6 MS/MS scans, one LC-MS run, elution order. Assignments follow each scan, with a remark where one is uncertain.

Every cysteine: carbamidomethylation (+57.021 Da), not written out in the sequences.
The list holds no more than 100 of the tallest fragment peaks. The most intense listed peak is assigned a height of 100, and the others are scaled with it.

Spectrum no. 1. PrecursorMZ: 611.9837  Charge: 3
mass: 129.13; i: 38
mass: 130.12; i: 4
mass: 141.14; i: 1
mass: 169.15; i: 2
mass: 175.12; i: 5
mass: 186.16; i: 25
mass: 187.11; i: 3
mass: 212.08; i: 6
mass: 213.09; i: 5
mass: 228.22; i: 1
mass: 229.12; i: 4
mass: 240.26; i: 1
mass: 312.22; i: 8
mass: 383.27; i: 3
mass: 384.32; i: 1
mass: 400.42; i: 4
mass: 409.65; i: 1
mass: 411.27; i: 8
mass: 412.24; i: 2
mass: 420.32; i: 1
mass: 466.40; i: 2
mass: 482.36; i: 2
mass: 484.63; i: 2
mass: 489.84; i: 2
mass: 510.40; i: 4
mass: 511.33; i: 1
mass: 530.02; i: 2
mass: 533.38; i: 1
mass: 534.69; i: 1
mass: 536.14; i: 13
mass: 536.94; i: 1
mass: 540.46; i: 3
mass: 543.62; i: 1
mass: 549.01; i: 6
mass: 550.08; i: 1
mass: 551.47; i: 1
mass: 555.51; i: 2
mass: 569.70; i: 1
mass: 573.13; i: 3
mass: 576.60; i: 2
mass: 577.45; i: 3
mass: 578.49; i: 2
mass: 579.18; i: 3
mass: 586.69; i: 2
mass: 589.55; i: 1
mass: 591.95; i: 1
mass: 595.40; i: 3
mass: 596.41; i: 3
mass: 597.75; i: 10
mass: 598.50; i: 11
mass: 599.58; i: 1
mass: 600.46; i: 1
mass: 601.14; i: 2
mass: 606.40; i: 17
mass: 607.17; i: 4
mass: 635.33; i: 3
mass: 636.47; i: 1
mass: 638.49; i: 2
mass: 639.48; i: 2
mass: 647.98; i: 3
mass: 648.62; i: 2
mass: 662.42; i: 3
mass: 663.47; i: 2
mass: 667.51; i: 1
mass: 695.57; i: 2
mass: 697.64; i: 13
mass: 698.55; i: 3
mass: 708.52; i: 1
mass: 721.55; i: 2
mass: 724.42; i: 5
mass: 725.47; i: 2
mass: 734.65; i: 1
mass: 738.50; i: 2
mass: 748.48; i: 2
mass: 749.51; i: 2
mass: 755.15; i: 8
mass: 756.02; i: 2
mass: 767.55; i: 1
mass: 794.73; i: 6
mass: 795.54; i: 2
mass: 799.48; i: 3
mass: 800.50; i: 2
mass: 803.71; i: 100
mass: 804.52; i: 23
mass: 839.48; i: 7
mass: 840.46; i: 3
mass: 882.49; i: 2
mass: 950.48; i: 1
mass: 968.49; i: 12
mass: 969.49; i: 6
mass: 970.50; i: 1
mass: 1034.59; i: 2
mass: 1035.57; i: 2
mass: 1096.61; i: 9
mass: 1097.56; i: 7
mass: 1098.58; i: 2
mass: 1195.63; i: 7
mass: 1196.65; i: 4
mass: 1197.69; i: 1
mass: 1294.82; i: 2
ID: [Carbamyl]-GKPDVVVKEDEEYKR
Estimated confidence: toss-up
Could also be: GK[Carbamyl]PDVVVKEDEEYKR, long shot
The doubt is over which residue is modified.
Interpreted peaks for the leading candidate:
175.12: y1
229.12: b2
411.27: y6-H2O²⁺
466.40: y3
536.14: y13³⁺
549.01: y8²⁺
577.45: y4-H2O
595.40: y4
598.50: y9²⁺
606.40: precursor-H2O³⁺
639.48: b6
647.98: y10²⁺
697.64: y11²⁺
724.42: y5
725.47: y5+i
738.50: b7
755.15: y12²⁺
803.71: y13²⁺
839.48: y6
840.46: y6+i
968.49: y7
969.49: y7+i
1096.61: y8
1097.56: y8+i
1195.63: y9
1196.65: y9+i
1294.82: y10

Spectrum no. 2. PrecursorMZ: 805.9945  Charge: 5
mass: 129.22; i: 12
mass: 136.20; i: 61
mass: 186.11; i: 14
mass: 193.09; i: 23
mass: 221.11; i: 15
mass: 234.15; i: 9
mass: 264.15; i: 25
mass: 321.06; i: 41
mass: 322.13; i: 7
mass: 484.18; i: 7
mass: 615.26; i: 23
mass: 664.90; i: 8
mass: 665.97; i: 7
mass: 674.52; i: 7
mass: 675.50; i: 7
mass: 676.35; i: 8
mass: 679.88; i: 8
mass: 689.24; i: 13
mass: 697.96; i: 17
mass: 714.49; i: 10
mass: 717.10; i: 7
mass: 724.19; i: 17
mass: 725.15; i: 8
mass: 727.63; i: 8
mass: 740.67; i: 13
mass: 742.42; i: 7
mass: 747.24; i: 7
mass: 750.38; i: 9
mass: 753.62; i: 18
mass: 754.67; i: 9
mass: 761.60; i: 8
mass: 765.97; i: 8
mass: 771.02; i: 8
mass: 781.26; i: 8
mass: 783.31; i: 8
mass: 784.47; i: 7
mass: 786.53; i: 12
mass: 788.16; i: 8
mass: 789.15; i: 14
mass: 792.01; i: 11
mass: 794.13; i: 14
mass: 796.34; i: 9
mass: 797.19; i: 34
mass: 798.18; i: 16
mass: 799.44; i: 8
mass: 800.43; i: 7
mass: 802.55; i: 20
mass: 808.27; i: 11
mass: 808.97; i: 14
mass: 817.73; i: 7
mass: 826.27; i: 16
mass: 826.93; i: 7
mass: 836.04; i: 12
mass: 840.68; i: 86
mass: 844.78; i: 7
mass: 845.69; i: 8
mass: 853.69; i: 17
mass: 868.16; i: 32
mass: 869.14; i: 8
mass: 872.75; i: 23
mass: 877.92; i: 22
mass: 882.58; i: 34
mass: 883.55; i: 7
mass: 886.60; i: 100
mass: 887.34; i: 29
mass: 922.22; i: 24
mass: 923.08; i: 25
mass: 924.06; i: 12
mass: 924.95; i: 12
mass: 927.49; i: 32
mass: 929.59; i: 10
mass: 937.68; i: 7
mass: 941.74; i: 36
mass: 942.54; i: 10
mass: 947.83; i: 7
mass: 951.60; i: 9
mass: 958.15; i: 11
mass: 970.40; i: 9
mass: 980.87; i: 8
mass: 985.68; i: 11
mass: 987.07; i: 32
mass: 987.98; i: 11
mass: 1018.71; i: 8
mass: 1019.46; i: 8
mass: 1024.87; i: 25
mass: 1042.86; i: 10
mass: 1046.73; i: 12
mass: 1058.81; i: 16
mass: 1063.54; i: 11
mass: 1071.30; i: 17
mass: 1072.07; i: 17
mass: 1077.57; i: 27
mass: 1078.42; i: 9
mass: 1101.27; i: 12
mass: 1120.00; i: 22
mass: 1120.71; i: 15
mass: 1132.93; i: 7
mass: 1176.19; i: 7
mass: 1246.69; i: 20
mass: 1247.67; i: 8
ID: [Carbamyl]-GYGYGQGAGTLSTDKGESLGIKHEEAPGHRPTTNPNASK
Estimated confidence: very likely
Could also be: none close
Interpreted peaks:
136.20: imm(Y)
234.15: y2
264.15: b2
321.06: b3
484.18: b4
750.38: b15²⁺
781.26: y22³⁺
797.19: b8
798.18: b8+i
802.55: precursor-H2O⁵⁺
886.60: b18²⁺
987.07: y28³⁺
1019.46: b21-H2O²⁺
1042.86: y19²⁺
1071.30: y20²⁺

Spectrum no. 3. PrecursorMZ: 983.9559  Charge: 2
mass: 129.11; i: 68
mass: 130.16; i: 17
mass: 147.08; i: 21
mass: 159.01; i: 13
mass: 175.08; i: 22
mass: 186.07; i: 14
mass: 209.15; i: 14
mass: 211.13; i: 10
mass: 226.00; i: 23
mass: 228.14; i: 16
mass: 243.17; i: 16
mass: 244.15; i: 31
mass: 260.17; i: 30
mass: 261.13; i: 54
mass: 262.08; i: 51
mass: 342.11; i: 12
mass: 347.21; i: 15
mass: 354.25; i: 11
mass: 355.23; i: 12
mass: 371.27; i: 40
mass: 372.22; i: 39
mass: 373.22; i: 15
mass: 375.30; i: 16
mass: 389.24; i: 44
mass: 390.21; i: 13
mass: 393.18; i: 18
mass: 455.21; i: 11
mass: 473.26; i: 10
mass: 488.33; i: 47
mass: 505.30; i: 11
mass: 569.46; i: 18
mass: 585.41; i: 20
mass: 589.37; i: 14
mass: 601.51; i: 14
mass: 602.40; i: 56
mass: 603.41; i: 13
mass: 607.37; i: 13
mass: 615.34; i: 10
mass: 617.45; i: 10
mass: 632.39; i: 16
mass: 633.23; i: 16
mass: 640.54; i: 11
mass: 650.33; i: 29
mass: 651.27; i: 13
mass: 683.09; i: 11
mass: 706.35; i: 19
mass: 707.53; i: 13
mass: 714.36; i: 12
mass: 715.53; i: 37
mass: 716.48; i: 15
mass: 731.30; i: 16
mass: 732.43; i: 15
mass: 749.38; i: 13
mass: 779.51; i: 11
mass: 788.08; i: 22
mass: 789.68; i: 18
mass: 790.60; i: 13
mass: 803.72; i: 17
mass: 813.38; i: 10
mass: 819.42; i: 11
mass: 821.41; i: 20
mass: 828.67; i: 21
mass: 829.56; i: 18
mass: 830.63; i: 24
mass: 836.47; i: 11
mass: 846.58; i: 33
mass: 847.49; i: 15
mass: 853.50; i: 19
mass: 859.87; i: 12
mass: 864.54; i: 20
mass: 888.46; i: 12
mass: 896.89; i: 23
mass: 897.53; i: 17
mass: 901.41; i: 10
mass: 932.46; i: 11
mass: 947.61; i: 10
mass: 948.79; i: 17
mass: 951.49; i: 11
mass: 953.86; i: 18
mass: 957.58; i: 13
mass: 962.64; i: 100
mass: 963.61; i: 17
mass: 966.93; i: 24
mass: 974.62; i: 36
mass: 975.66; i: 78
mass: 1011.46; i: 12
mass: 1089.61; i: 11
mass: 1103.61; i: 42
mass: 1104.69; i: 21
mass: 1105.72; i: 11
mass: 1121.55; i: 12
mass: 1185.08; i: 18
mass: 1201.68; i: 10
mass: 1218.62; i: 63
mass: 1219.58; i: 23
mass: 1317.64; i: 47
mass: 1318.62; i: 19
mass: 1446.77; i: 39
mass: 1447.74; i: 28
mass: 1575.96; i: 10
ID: [Carbamyl]-MSMKEVDEQMLNVQNK
Estimated confidence: very likely
Could also be: none close
Interpreted peaks:
129.11: y1-H2O
147.08: a1 or y1
175.08: b1
243.17: y2-H2O
244.15: b2-H2O
261.13: y2
371.27: y3-H2O
389.24: y3
390.21: y3+i
393.18: b3
488.33: y4
602.40: y5
603.41: y5+i
632.39: b5-H2O
650.33: b5
651.27: b5+i
715.53: y6
716.48: y6+i
731.30: b6-H2O
749.38: b6
788.08: y13²⁺
836.47: a7
846.58: y7
847.49: y7+i
853.50: y14²⁺
864.54: b7
957.58: y8-NH3
974.62: y8
1103.61: y9
1104.69: y9+i
1121.55: b9
1218.62: y10
1219.58: y10+i
1317.64: y11
1318.62: y11+i
1446.77: y12
1447.74: y12+i

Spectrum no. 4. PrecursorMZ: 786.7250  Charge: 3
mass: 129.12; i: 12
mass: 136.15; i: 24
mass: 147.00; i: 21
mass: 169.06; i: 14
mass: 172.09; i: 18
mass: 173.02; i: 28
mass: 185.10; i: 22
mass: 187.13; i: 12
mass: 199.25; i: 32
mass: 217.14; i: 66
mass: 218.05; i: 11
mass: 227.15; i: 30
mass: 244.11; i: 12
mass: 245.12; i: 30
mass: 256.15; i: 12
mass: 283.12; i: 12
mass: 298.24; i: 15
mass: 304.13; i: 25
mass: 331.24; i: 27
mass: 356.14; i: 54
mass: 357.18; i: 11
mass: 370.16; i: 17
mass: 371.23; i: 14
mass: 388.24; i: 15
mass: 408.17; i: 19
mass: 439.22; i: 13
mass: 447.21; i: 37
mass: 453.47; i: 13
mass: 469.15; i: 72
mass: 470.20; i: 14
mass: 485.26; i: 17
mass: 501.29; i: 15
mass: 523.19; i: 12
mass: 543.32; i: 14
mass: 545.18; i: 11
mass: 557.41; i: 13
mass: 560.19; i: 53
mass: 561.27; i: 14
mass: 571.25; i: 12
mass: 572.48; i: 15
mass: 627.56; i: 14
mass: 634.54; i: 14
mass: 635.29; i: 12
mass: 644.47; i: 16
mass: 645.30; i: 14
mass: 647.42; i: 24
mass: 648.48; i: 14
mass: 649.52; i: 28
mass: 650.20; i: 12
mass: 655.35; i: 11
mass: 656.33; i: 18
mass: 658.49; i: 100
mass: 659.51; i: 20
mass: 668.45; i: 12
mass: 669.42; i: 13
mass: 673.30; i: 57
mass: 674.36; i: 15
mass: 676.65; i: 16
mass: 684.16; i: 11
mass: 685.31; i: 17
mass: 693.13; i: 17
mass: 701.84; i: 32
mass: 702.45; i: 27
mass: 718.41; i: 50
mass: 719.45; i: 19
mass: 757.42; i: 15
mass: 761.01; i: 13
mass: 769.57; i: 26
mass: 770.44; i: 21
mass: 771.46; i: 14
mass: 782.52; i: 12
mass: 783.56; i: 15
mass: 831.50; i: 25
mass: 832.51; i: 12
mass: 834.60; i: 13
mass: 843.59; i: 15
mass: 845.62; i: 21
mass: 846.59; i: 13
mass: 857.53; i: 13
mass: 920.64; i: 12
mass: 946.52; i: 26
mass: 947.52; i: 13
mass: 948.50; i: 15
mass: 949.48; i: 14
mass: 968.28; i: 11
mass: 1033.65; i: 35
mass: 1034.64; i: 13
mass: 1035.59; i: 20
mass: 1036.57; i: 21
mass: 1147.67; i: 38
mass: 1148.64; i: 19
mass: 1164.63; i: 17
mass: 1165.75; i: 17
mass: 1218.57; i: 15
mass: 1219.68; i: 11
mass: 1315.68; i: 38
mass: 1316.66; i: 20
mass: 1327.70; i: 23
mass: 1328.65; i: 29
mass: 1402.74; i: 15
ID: [Carbamyl]-ENCLILAVSPANSDLANSDALK
Estimated confidence: very likely
Could also be: none close
Interpreted peaks:
129.12: y1-H2O
147.00: y1
173.02: b1
331.24: y3
447.21: b3
560.19: b4
561.27: b4+i
647.42: y6
655.35: b5-H2O
656.33: b5-NH3
658.49: y13²⁺
673.30: b5
674.36: b5+i
701.84: y14²⁺
718.41: y7
719.45: y7+i
831.50: y8
832.51: y8+i
843.59: y17²⁺
857.53: b7
946.52: y9
947.52: y9+i
1033.65: y10
1034.64: y10+i
1036.57: y20²⁺
1147.67: y11
1148.64: y11+i
1218.57: y12
1219.68: y12+i
1315.68: y13
1316.66: y13+i
1402.74: y14

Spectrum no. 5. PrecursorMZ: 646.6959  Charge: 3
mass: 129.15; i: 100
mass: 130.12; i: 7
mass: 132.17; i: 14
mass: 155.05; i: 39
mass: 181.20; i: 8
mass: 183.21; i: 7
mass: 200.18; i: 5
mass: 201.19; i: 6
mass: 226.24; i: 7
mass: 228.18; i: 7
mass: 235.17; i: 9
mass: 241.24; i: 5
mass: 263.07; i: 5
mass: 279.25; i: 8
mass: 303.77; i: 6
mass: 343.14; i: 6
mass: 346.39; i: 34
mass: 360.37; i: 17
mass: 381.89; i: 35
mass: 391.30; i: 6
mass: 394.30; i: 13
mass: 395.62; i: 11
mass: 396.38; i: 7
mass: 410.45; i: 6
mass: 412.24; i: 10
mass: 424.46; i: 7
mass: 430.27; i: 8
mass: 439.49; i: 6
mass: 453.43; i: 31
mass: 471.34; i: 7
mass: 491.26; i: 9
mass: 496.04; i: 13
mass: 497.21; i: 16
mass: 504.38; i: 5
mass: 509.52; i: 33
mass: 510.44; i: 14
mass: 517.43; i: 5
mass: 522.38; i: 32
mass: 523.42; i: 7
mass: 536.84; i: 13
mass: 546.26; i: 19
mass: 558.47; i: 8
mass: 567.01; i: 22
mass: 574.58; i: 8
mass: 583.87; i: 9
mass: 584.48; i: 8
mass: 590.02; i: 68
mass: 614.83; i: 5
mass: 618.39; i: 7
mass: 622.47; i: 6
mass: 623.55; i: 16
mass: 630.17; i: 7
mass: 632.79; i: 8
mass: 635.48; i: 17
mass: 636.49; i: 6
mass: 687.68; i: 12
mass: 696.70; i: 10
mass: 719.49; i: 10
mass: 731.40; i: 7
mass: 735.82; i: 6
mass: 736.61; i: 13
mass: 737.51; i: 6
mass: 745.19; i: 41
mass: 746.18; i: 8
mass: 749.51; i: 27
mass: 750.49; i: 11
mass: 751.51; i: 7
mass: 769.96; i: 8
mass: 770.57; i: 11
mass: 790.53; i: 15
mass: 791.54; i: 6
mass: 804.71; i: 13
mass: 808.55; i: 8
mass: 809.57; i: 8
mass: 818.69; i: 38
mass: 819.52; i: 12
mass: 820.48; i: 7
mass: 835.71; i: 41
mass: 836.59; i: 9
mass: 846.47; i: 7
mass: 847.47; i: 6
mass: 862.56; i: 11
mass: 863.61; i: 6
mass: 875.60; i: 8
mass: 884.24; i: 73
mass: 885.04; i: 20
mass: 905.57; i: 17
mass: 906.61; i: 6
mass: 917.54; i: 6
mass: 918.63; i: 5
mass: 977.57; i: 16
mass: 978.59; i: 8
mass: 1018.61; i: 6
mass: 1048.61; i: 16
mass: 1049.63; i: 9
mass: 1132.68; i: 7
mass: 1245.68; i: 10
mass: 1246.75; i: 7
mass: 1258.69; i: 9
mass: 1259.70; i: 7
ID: unidentified

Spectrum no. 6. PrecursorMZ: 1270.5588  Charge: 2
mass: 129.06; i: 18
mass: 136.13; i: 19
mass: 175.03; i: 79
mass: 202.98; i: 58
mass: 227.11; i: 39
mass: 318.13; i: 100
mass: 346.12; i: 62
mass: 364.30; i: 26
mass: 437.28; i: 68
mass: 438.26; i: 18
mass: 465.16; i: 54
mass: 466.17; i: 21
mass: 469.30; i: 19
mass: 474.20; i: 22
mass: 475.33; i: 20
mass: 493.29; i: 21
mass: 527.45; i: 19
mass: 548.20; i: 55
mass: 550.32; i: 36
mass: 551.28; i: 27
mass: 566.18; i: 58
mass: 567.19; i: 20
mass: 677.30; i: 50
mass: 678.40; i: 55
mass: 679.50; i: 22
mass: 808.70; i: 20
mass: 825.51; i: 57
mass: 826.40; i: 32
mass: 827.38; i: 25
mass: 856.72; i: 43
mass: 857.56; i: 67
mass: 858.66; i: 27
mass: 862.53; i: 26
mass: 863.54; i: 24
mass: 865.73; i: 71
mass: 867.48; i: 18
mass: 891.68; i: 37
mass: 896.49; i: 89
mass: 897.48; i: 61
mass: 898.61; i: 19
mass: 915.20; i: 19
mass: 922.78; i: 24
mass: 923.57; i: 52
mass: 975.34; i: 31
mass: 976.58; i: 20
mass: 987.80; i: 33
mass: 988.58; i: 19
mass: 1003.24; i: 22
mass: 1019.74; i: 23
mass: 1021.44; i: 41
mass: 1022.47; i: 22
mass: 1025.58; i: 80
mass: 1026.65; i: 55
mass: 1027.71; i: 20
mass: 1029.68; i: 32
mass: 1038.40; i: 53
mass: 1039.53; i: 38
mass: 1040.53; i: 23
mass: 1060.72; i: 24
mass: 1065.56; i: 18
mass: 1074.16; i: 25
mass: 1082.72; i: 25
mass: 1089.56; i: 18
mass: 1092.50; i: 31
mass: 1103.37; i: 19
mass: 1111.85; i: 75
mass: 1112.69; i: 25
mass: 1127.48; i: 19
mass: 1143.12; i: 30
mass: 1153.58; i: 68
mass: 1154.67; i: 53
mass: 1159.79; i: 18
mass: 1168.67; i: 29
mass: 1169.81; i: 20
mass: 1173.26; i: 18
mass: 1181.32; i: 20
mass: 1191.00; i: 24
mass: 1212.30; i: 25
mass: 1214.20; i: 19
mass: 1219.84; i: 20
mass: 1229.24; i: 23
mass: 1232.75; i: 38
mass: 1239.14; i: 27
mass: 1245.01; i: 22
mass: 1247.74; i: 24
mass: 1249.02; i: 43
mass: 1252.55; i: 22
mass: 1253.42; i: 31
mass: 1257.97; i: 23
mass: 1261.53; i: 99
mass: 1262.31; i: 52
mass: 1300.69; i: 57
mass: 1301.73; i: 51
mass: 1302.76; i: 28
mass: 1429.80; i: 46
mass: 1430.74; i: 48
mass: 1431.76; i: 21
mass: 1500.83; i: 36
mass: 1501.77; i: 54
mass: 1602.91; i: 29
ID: [Carbamyl]-CDFTEDQTAEFKEAFQLFDR
Estimated confidence: long shot
Could also be: none close
Interpreted peaks:
175.03: y1
437.28: y3
466.17: b3
550.32: y4
567.19: b4
678.40: y5
679.50: y5+i
825.51: y6
826.40: y6+i
865.73: y14²⁺
896.49: y7
897.48: y7+i
987.80: y16²⁺
1025.58: y8
1026.65: y8+i
1111.85: y18²⁺
1153.58: y9
1154.67: y9+i
1261.53: precursor-H2O²⁺
1300.69: y10
1301.73: y10+i
1429.80: y11
1430.74: y11+i
1500.83: y12

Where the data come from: The sample is from Mus musculus. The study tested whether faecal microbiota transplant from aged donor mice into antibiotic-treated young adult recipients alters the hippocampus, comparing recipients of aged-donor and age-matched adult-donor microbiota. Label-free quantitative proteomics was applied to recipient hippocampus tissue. Protein cleavage by trypsin. The fragmentation method was HCD, and the measurements were made on Orbitrap Fusion ETD. Expect fragment mass errors of up to 0.5 m/z.